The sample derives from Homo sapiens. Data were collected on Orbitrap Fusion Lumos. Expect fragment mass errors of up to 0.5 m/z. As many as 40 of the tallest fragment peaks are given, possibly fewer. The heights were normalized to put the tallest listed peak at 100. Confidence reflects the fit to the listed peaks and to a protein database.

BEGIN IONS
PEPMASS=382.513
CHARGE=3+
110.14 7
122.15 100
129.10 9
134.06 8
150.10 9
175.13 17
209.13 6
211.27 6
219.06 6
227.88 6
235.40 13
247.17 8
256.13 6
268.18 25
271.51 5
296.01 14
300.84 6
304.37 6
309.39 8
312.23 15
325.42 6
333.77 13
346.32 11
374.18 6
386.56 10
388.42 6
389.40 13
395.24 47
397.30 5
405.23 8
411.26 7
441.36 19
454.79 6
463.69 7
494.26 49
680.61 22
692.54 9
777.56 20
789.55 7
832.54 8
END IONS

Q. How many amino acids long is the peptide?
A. 9 residues in total.

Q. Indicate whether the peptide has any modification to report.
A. Yes, it has phosphorylation on Y1.

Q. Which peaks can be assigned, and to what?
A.
y1 +R 175.13
y2 +H 312.23
y6 692.54
y7 +P 789.55
y7(2+) 395.24
b4(2+) 256.13
y5-H2O(2+) 309.39
b4-H2O(2+) 247.17
imm. H 110.14

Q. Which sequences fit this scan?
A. Y(ph)LPGVSHHR
Posterior probability: 95%
Alternatives: none found

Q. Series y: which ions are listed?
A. y1, y2, y6 and y7.

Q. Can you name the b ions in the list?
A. b4.

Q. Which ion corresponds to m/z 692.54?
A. What appears at m/z 692.54 is y6, namely the last 6 residues (GVSHHR), charge 1+.